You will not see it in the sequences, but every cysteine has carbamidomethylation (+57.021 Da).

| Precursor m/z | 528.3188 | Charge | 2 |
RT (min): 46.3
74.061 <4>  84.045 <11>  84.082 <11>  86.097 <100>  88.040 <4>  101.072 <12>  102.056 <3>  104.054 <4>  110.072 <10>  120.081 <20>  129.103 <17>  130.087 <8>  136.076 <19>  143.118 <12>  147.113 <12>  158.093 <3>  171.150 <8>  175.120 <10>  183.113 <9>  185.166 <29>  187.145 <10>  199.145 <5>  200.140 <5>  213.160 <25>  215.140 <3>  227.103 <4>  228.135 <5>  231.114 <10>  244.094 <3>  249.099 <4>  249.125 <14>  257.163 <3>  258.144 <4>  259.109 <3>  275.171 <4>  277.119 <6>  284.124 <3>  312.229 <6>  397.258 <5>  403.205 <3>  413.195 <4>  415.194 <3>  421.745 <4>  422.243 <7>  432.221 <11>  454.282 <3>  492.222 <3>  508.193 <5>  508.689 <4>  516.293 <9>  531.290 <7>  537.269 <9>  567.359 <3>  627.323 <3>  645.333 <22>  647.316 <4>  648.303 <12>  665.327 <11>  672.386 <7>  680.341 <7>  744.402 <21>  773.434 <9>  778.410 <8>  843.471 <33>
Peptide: LVVVELNNR (confidence 99%)
Mods: none
Bonds covered: 6 of 8
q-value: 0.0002
Precursor neutral mass: 1054.623 Da
Order taken from the database: L1-V2
Ions assigned: 84.045 [imm(E-H2O)] | 86.097 [imm(L/I)] | 102.056 [imm(E)] | 158.093 [y1-NH3+] | 171.150 [int(VV-CO)] | 175.120 [y1+] | 185.166 [a2+] | 199.145 [int(VV)] | 200.140 [int(LN-CO)] | 213.160 [b2+] | 228.135 [int(LN)] | 312.229 [b3+] | 403.205 [y3+] | 422.243 [y7++] | 516.293 [y4+] | 627.323 [y5-H2O+] | 645.333 [y5+] | 744.402 [y6+] | 843.471 [y7+]

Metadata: The sample material stems from Homo sapiens. The sample: strain: HEK293T; material: cells; genotype: overexpression of Flag-tagged human RIPK1; treatment: anti-Flag pull-down of Flag-RIPK1; extract: anti-Flag immunoprecipitate, in-gel tryptic digest. The protein sample was treated with trypsin for digestion. For these measurements the instrument was Orbitrap Fusion and fragmentation was done by HCD.